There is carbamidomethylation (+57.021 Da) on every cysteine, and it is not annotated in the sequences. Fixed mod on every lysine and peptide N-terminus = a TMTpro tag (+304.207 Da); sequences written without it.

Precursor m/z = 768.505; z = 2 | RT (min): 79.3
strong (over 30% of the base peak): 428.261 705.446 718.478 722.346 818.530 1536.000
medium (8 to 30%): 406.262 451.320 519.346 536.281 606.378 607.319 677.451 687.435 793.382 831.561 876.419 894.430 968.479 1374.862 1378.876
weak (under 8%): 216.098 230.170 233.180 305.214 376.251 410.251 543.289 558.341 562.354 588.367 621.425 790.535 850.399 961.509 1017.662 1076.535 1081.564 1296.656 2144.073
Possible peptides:
1. TISVIPGLK | 99%
Monoisotopic mass: 1534.9944 Da; Observed mass: 1534.995 Da
Peak assignments: whole tag 305.21, b1 406.26, y1 451.32, b2 519.35, b3-H2O 588.37, b3 606.38, y3 621.43, a4 677.45, b4-H2O 687.44, b4 705.45, y4 718.48, a5 790.54, b5 818.53, y5 831.56, y7 1017.66, precursor 1536.00

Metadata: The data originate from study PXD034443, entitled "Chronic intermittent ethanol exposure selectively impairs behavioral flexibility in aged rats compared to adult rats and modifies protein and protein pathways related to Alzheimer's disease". Organism of origin: Rattus norvegicus. The sample: material: hippocampus; time: aged (70 weeks old at start); tmt mix: ethanol gavage and water gavage rats; fraction: 22. Proteins were subjected to digestion with trypsin. Instrument = Q Exactive HF.